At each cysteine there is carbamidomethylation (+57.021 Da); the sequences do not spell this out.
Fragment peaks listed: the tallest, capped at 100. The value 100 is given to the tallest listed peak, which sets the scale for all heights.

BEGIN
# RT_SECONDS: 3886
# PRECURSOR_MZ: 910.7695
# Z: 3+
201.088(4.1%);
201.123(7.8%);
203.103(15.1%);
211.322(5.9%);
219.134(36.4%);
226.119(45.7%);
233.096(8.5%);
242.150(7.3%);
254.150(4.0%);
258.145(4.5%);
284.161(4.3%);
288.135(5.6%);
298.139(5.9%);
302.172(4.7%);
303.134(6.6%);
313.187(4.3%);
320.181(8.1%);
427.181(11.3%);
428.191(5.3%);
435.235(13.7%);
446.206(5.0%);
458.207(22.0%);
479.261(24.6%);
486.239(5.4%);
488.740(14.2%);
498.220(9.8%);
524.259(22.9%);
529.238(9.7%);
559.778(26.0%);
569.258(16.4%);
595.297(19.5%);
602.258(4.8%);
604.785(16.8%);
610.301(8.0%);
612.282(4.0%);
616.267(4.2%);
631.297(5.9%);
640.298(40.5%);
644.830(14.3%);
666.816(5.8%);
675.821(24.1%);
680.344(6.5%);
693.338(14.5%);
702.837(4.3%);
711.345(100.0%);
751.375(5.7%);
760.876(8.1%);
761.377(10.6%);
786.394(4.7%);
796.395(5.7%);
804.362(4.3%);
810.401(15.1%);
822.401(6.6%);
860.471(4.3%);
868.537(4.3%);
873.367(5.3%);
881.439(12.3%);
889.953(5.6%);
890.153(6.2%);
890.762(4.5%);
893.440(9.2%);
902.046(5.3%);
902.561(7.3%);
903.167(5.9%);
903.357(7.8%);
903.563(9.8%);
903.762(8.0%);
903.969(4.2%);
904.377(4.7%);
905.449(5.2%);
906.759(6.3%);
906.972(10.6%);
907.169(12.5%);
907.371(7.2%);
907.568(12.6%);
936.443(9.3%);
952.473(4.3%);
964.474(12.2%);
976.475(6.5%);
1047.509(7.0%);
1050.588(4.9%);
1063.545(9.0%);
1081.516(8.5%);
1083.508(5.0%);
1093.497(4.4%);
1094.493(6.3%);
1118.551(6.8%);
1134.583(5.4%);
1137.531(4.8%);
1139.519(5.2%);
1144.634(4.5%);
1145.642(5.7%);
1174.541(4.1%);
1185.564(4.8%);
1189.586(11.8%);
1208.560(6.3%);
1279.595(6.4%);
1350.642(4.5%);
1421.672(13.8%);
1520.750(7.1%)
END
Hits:
1. MTPQPGVPAEEAAAAVAAESSTGTWTTV (prob. 90%)
PTMs: none
Calculated monoisotopic mass: 2729.2854 Da
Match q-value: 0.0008
Protein: Ribulose bisphosphate carboxylase large chain (cbbL, P54205)
Cleavage: one end was not made by the enzyme
Fragment annotation: 201.123 y(2)-H2O, 219.134 y(2), 233.096 b(2), 242.150 internal AAV, 254.150 internal PGV, 298.139 internal PAE, 302.172 y(3)-H2O, 313.187 internal AAAV, 320.181 y(3), 427.181 internal PAEE, 446.206 internal TGTW, 458.207 b(4), 479.261 internal PQPGV, 498.220 internal PAEEA, 569.258 internal PAEEAA, 612.282 b(6), 693.338 b(7)-H2O, 711.345 b(7), 1137.531 b(11), 1139.519 y(11), 1208.560 b(12), 1279.595 b(13), 1350.642 b(14), 1421.672 b(15), 1520.750 b(16)

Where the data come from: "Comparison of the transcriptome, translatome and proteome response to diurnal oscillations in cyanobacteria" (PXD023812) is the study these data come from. The sample under study is from Synechocystis sp. PCC 6803 substr. GT-I. Experimental condition: strain: PCC 6803 substrain GT-I; material: cells; medium: BG-11; setting: turbidostat photobioreactor, artificial day-night light regime, 7% CO2. For digestion, trypsin was used. Acquisition: HCD on Q Exactive HF.